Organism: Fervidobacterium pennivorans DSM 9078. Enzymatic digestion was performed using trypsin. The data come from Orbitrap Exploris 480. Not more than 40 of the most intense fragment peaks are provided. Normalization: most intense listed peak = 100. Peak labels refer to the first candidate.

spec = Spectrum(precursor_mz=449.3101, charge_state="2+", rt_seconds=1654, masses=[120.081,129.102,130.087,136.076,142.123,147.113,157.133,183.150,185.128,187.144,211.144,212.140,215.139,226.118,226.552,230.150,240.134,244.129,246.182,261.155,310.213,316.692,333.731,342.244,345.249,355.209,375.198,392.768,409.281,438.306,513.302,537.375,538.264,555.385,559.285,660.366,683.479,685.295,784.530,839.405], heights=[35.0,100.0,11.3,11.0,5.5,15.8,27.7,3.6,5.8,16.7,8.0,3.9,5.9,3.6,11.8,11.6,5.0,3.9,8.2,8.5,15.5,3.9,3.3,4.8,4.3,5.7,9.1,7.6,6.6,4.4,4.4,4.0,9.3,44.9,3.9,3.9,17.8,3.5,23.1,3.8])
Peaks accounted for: 147.113 y1, 246.182 y2, 345.249 y3, 555.385 y5, 683.479 y6, 342.244 y6²⁺, 784.530 y7, 392.768 y7²⁺, 215.139 b2, 129.102 y1-H2O, 130.087 y1-NH3, 333.731 y6-NH3²⁺, 187.144 a2, 310.213 internal PLV, 409.281 internal PLVV, 438.306 internal KPLV
ID: ITKPLVVK
Certainty: 99%
Lower-ranked matches: none in contention
Modifications: none
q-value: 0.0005
Source protein: Large ribosomal subunit protein uL15 (rplO, H9UD78)
Neutral mass: 896.606 Da
Residues the ladder does not order: P4-L5